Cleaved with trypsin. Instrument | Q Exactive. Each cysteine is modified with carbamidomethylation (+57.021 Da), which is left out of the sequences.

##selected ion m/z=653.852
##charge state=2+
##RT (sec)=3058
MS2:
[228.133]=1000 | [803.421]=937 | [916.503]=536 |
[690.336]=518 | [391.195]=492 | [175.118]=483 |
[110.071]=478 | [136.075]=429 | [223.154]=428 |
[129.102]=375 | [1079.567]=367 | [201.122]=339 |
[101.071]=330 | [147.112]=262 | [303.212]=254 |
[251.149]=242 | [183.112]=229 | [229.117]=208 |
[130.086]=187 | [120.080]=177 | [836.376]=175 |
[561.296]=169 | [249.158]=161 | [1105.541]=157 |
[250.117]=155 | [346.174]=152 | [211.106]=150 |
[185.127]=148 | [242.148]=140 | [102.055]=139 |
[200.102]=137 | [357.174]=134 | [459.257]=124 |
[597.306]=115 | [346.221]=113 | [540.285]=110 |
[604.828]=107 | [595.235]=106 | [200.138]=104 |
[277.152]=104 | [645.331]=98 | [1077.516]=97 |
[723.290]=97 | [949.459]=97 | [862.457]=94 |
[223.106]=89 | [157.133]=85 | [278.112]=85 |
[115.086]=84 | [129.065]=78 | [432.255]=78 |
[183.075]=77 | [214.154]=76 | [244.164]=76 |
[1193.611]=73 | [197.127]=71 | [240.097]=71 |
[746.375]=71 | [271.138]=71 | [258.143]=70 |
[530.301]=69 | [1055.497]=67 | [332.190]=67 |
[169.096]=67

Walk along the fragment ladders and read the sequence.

The precursor, m/z 653.852 with charge state 2+, has neutral mass 1305.689 Da.

From the C-terminus, the y series, with water plus one proton (19.018) as its origin:
y1 175.118: +156.100 = R
y2 303.212: +128.094 = K
y3 432.255: +129.043 = E
y4 561.296: +129.041 = E
y5 690.336: +129.040 = E
y6 803.421: +113.085 = L/I
y7 916.503: +113.082 = L/I
y8 1079.567: +163.064 = Y
y9 1193.611: +114.044 = N
Gap between the last y ion and the whole peptide (MH+): 113.09 = L/I

b ions: N-terminus first, starting mass one proton (1.007):
b2 228.133: +227.126 = possibly A + R, or L/I + N, or Q + V (order not shown)
b3 391.195: +163.062 = Y

Peptide match LNYLLEEEKR; calc. mass 1305.693 Da. Telling L from I takes more than these masses.

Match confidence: 0.99
Peak assignments: [(102.055, "Imm-E"), (136.075, "Imm-Y"), (175.118, "y1"), (200.138, "a2"), (211.106, "b2-NH3"), (228.133, "b2"), (249.158, "int(YL-CO)"), (250.117, "int(NY-CO)"), (258.143, "int(EK)"), (277.152, "int(YL)"), (278.112, "int(NY)"), (303.212, "y2"), (391.195, "b3"), (432.255, "y3"), (540.285, "y8++"), (561.296, "y4"), (597.306, "y9++"), (645.331, "precursor-NH3++"), (690.336, "y5"), (803.421, "y6"), (916.503, "y7"), (1079.567, "y8"), (1193.611, "y9")]